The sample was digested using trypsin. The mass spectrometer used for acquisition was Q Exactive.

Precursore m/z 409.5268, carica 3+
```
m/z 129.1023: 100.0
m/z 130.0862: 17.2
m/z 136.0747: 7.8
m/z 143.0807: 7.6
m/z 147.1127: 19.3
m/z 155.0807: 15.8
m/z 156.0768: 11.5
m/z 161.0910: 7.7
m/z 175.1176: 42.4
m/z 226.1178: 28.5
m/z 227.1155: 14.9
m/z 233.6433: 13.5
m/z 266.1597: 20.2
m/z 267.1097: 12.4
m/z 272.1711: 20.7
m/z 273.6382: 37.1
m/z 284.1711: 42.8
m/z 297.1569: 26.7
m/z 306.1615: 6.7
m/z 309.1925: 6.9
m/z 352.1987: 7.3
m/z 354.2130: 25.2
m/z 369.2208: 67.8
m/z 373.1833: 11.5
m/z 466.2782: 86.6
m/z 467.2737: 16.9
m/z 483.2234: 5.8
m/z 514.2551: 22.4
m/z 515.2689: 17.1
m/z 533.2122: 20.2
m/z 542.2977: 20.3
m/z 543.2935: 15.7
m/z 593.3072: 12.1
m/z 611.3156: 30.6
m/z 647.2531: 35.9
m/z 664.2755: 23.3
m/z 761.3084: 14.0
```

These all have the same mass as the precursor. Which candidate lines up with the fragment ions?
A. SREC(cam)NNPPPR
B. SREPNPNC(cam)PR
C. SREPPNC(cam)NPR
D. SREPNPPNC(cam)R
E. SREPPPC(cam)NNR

Candidate A: SREC(cam)NNPPPR. The b and y ions that match come to 10 for A, 3 for B, 3 for C, 2 for D and 2 for E.

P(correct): 99%
What each peak is: 175.1176 is y1, 272.1711 is y2, 369.2208 is y3, 466.2782 is y4, 233.6433 is y4++, 373.1833 is b3, 533.2122 is b4, 267.1097 is b4++, 647.2531 is b5, 761.3084 is b6, 352.1987 is y3-NH3, 483.2234 is y8-H2O++, 227.1155 is b2-NH3